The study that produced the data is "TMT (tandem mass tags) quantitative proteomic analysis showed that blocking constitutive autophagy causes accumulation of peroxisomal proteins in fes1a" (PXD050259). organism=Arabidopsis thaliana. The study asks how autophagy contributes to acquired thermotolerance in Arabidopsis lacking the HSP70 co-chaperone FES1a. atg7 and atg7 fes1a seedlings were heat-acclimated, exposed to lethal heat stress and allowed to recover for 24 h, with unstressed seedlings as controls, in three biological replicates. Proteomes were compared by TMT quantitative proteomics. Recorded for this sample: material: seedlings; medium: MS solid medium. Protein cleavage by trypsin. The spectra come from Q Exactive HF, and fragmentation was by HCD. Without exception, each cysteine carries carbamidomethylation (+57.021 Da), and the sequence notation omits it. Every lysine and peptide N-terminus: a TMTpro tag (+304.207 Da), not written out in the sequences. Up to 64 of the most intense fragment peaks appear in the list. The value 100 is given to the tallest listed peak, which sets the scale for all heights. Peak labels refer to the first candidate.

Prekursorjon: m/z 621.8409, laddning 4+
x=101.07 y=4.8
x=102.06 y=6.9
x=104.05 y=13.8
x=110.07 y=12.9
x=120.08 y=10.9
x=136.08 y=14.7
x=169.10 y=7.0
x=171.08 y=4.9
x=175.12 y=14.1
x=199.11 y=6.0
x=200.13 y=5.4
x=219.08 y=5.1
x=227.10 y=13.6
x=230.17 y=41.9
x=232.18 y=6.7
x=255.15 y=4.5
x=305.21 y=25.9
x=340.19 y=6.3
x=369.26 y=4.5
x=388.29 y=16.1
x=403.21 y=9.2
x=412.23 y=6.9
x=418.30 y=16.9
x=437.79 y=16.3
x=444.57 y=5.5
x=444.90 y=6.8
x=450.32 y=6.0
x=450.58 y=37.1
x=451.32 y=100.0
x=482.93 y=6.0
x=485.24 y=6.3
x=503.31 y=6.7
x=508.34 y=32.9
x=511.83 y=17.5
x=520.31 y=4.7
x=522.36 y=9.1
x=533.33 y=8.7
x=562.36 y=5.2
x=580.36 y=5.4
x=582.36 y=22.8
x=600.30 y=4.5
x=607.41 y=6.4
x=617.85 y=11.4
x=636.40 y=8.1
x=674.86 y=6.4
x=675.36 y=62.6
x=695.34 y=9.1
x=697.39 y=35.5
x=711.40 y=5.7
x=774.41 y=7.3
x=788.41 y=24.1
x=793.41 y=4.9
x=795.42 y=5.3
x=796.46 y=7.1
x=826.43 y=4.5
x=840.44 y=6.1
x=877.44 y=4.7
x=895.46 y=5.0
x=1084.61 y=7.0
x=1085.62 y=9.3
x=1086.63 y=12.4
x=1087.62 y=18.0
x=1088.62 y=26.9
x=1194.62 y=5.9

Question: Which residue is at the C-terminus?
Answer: Lysine [K].

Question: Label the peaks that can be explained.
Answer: {"451.32": "y(1)", "582.36": "y(2)", "697.39": "y(3)", "796.46": "y(4)", "369.26": "b(1)++", "437.79": "b(2)++", "503.31": "b(3)++", "617.85": "b(5)++", "412.23": "b(5)+++", "675.36": "b(6)++", "450.58": "b(6)+++", "482.93": "b(7)+++", "788.41": "b(8)++", "199.11": "int PE-CO", "227.10": "int PE", "340.19": "int PEL", "102.06": "E immonium", "104.05": "M immonium", "110.07": "H immonium", "305.21": "cleaved tag"}

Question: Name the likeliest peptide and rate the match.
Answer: {"KHMNDDPELVDMK": 0.99}